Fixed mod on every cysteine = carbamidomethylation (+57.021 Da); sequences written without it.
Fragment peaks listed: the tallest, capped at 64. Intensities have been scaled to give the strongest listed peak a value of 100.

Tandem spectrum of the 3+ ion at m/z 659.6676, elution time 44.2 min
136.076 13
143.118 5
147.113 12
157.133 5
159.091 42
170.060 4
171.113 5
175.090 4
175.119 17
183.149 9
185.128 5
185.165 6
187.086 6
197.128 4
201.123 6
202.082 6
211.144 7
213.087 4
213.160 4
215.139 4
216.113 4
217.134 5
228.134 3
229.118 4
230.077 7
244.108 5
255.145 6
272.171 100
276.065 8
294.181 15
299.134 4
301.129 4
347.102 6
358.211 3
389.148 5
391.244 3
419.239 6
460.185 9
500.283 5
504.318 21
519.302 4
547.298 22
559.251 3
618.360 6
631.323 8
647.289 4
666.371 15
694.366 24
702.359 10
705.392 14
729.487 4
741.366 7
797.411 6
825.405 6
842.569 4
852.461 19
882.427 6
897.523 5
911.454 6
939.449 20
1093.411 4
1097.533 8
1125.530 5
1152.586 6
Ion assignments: {"159.091": "Imm-W", "694.366": "b5", "547.298": "b4", "504.318": "y4", "939.449": "b8", "852.461": "y7", "666.371": "a5", "294.181": "y2", "705.392": "y6", "136.076": "Imm-Y", "147.113": "y1", "1097.533": "a9", "911.454": "a8", "618.360": "y5", "1152.586": "y10", "419.239": "b3", "797.411": "a6", "882.427": "b7", "825.405": "b6", "1125.530": "b9", "301.129": "int(GGW)", "299.134": "int(SNP)", "519.302": "a4", "391.244": "a3", "358.211": "int(PIF)"}
Best candidate: RYVQFMGGWFSNPIFK
Match confidence: 99%
Matched intensity: 47%
Bond coverage: 12 of 15
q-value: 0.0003
Measured neutral mass: 1975.981 Da

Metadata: Digested with trypsin. Measured on Q Exactive (HCD).